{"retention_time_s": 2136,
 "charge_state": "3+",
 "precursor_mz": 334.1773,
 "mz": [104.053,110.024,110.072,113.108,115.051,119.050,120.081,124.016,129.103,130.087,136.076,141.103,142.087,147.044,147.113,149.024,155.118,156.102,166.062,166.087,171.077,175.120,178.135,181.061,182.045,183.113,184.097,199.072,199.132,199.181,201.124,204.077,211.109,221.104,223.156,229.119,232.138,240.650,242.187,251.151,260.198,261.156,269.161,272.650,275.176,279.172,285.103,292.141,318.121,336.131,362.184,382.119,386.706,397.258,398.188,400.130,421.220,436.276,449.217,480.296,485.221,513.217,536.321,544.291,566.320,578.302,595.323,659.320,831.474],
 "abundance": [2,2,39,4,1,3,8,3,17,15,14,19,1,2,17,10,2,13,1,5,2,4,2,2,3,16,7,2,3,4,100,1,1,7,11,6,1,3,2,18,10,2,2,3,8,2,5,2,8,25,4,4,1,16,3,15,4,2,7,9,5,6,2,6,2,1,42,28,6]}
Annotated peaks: y_1 147.113, y_2 260.198, y_3 397.258, y_3²⁺ 199.132, y_4 544.291, y_4²⁺ 272.650, y_5 659.320, y_6²⁺ 386.706, b_2 229.119, y_1-H2O 129.103, y_1-NH3 130.087, y_2-H2O 242.187, y_4-CH4SO 480.296, y_4-CH4SO²⁺ 240.650, y_5-CH4SO 595.323, b_2-H2O 211.109, a_2 201.124, int(HL-CO) 223.156, int(HL) 251.151, int(M(ox)H) 285.103, int(M(ox)HL) 398.188, int(DM(ox)H) 400.130, int(IDM(ox)H) 513.217, Imm-M 104.053, Imm-H 110.072
Possible sequences:
* DLIDM(ox)HLK: almost certain
Modifications: oxidation on M5
Calculated monoisotopic mass: 999.5059 Da
Precursor mass error: +4.1 ppm
Intensity explained: 62%
Cleavages seen: 6 of 7
Protein: Class B acid phosphatase (aphA, A0A0B7GUH3)
Stretches of unproven order: D1-L2

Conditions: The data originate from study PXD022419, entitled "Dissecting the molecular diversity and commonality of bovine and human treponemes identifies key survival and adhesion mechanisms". Recorded for this sample: material: cell pellet. Digestion: trypsin. Which instrument? Q Exactive.